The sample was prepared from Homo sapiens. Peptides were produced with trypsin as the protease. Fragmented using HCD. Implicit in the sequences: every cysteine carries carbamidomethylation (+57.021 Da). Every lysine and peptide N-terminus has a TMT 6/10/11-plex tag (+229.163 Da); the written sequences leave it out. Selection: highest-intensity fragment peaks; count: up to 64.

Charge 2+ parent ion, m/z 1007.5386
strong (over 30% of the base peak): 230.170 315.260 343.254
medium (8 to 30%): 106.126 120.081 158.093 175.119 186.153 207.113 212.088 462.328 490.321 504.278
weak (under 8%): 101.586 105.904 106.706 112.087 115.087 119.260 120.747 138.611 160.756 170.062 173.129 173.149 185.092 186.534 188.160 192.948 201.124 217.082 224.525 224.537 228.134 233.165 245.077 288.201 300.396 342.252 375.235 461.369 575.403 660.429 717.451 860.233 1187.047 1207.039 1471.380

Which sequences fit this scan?
LFIGGLSFETTDESLR
Estimated probability: 99%

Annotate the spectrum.
mz,ion
230.170,intact tag
343.254,b1
315.260,a1
175.119,y1
120.081,imm. F
504.278,y4
490.321,b2
158.093,y1-17
462.328,a2
375.235,y3
201.124,internal LS
717.451,b5
112.087,imm. R-17
173.129,internal LS-28
245.077,internal DE
217.082,internal TD
228.134,internal IGG
660.429,b4
288.201,y2

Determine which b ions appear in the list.
b1, b2, b4 and b5.

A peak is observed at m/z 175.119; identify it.
m/z 175.119 is due to y1, that is, the last residue (R), charge 1+.

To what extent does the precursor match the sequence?
That is an error of +0.2 ppm, since the calculated m/z is 1007.5384.